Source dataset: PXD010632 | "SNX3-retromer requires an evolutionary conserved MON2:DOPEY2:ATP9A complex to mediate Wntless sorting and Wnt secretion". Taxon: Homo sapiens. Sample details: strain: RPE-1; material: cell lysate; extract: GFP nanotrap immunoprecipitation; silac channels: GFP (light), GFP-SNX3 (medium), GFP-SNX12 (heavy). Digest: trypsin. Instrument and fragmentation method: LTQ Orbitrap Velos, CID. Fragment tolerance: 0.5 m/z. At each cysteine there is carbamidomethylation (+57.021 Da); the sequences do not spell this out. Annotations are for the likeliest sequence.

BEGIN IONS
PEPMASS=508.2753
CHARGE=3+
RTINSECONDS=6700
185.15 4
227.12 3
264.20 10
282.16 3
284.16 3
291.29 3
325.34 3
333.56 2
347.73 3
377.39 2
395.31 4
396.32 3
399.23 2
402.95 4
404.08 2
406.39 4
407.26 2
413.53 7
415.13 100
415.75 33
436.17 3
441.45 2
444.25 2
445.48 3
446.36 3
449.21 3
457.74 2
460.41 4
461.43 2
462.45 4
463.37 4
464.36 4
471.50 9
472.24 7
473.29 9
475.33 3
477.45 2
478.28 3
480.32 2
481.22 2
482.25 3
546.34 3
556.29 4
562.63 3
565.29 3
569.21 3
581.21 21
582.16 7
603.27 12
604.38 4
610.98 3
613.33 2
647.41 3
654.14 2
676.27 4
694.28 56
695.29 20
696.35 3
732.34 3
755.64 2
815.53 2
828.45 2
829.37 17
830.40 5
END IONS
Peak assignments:
185.15 y1+ +R(+10.01)
399.23 y3+ +TL
546.34 y4+ +F
603.27 y5+ +G
732.34 y6+ +E
829.37 y7+ +P
415.13 y7++
471.50 y8++ +L
581.21 b5+
694.28 b6+ +L
264.20 b3-H2O+
582.16 b5+ isotope
604.38 y5+ isotope
695.29 b6+ isotope
830.40 y7+ isotope
Best candidate: HGSLWLPEGFTLR(+10.01), probability 99%
Elemental formula: C65[13C]6H105N15[15N]4O18 | Calculated mass: 1521.7968 Da | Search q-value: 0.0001 | Source protein: Neurogenic locus notch homolog protein 2 (NOTCH2, Q04721) | Species: Homo sapiens | Observed mass: 1521.804 Da | Residues whose order the peaks leave open: H1-W5, T11-L12